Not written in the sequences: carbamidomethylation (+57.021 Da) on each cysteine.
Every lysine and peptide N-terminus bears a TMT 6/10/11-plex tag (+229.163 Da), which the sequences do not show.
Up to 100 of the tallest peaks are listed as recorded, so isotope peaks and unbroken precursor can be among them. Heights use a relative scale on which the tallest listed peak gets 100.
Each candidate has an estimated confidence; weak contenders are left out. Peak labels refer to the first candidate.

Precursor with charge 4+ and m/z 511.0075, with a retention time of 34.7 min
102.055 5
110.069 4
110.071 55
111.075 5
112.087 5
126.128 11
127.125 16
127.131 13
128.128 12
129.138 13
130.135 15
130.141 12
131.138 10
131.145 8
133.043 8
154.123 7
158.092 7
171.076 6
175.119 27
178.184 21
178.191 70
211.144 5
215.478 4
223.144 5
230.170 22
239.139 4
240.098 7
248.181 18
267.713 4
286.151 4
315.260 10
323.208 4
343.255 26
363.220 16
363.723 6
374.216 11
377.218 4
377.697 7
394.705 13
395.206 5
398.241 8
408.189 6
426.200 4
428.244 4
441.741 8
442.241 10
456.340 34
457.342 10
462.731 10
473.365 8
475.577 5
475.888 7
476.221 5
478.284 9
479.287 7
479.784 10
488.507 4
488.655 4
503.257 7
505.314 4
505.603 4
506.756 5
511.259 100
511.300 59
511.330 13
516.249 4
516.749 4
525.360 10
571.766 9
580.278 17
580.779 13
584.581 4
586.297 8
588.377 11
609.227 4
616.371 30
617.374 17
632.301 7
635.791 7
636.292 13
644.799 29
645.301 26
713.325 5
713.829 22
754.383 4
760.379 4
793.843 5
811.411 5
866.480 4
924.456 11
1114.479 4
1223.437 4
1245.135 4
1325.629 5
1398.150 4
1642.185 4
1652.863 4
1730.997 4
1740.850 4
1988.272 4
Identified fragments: 102.055 (imm(E)), 110.071 (imm(H)), 111.075 (imm(H) iso1), 112.087 (imm(R-17)), 126.128 (reporter), 127.125 (reporter), 127.131 (reporter), 128.128 (reporter), 129.138 (reporter), 130.135 (reporter), 130.141 (reporter), 131.138 (reporter), 131.145 (reporter), 133.043 (imm(C(cam))), 158.092 (y1-17), 175.119 (y1), 230.170 (tag ion), 286.151 (y2-17), 315.260 (a1), 343.255 (b1), 374.216 (y3), 377.218 (b4^2), 394.705 (y6^2), 395.206 (y6^2 iso1), 441.741 (b5^2), 456.340 (b2), 457.342 (b2 iso1), 475.888 (y11^3), 476.221 (y11^3 iso1), 503.257 (y4), 506.756 (prec-17^4), 516.249 (y8^2), 516.749 (y8^2 iso1), 571.766 (y9-17^2), 580.278 (y9^2), 580.779 (y9^2 iso1), 588.377 (a3), 616.371 (b3), 617.374 (b3 iso1), 632.301 (y5), 635.791 (y10-18^2), 636.292 (y10-17^2), 644.799 (y10^2), 645.301 (y10^2 iso1), 713.325 (y11^2)
Candidate sequences:
* ILCHEQQDREEAQR 0.99
Modifications: only the fixed ones; Matched intensity: 50%; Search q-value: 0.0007; Taxon: Homo sapiens; Residues the ladder does not order: Q7-D8, A12-Q13

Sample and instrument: Material from Homo sapiens was analysed. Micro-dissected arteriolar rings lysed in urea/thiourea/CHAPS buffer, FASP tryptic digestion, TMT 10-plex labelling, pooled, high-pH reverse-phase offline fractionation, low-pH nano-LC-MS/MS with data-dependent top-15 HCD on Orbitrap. The peptides result from digestion with trypsin. Instrument used: Q Exactive. Fragmentation used: HCD.